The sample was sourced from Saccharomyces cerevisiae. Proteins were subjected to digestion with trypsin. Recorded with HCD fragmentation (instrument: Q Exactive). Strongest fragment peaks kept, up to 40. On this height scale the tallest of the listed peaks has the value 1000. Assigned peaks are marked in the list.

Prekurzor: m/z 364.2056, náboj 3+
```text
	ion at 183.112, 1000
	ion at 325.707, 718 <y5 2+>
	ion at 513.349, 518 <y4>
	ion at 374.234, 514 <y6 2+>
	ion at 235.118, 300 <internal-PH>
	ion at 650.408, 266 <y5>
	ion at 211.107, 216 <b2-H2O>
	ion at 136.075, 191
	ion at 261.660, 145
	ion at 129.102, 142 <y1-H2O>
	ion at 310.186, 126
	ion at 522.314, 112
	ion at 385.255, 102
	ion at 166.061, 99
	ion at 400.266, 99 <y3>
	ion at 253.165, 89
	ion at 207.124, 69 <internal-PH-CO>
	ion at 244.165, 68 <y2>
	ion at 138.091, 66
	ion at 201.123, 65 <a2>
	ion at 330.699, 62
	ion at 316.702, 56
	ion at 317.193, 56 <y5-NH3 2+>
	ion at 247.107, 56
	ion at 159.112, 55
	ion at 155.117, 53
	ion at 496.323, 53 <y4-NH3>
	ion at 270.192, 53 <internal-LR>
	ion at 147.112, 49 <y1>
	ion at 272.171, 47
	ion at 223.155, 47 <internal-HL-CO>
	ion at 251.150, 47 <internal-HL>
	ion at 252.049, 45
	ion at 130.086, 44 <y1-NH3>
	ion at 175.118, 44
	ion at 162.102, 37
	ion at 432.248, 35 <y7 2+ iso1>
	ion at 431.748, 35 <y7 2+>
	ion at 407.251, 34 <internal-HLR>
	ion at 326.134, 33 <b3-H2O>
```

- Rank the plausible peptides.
  EVDPHLRPK (99%)

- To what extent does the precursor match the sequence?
  Compared with the calculated m/z (364.2050), the error amounts to +1.7 ppm.

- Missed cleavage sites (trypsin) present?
  No, none.

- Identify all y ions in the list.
  y1, y2, y3, y4, y5, y6 and y7.